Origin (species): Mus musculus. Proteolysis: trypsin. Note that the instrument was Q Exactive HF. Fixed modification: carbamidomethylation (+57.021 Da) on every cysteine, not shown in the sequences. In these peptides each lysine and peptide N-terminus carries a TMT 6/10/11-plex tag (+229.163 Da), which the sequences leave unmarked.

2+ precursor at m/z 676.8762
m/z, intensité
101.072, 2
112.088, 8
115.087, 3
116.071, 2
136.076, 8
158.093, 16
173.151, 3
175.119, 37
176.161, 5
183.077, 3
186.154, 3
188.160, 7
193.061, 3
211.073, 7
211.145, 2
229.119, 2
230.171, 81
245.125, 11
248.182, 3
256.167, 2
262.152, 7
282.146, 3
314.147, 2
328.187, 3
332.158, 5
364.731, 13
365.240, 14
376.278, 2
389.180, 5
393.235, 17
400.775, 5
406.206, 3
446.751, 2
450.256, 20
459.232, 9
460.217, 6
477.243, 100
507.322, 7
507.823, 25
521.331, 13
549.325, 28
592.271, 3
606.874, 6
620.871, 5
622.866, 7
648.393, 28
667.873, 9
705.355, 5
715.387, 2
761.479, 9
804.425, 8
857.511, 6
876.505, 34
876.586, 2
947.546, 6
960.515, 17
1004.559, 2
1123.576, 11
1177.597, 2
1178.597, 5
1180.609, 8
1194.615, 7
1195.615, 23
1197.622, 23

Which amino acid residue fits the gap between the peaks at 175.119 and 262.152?
The separation is 87.033, consistent with serine (S) at residue mass 87.032.

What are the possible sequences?
YGVVLDAGSSR
Assignment confidence: 99%
Alternative assignments: -

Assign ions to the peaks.
y1 (175.119), y2 (262.152), y4 (406.206), y5 (477.243), y6 (592.271), y7 (705.355), y8 (804.425), y10 (960.515), b1 (393.235), b2 (450.256), b3 (549.325), b4 (648.393), b5 (761.479), b6 (876.505), b7 (947.546), b8 (1004.559), y1-NH3 (158.093), y2-NH3 (245.125), y3-NH3 (332.158), y4-NH3 (389.180), y5-H2O (459.232), y5-NH3 (460.217), a1 (365.240), a3 (521.331), precursor-H2O^2+ (667.873), LD internal (229.119), GVV internal (256.167), VLD internal (328.187), imm(R-NH3) (112.088), imm(Y) (136.076), intact tag (230.171)

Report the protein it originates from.
Ectonucleoside triphosphate diphosphohydrolase 3 (Entpd3, Q8BFW6), residues 57 to 67.

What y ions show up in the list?
y1, y2, y4, y5, y6, y7, y8 and y10.

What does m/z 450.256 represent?
Ion: b2. m/z: 450.256. Corresponds to the first 2 residues (YG), charge 1+.

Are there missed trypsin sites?
No.